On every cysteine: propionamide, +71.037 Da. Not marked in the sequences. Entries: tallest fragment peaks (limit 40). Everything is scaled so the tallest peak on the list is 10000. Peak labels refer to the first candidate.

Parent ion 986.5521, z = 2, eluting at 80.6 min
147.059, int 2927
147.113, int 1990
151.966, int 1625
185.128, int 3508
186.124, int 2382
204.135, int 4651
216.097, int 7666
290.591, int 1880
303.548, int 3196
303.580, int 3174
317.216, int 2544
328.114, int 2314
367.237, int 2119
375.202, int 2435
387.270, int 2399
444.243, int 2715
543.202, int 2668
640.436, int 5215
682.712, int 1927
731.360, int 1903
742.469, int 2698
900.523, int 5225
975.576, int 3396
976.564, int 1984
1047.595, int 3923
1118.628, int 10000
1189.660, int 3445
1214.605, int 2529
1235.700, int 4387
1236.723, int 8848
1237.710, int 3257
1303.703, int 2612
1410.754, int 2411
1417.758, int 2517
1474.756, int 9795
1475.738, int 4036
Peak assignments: 387.270 [y3] | 742.469 [y6] | 900.523 [y8] | 1047.595 [y9] | 1118.628 [y10] | 1189.660 [y11] | 1303.703 [y12] | 1417.758 [y13] | 1474.756 [y14] | 185.128 [b2] | 367.237 [b4-18]
Rank 1: ALVTLGNNAAFSANQIVIR, probability 0.99
Elemental formula: C87H146N26O26; Monoisotopic mass: 1971.0902 Da; Error: -0.3 ppm; Explained intensity: 37%; Cleavages seen: 10 of 18

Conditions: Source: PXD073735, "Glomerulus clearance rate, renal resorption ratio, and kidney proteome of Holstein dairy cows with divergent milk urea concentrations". Material from Bos taurus was analysed. Experimental condition: strain: German Holstein; material: kidney cortex and medulla; medium: total mixed ration, 15% crude protein. Digestion was done with trypsin. Instrument of acquisition: Q Exactive HF.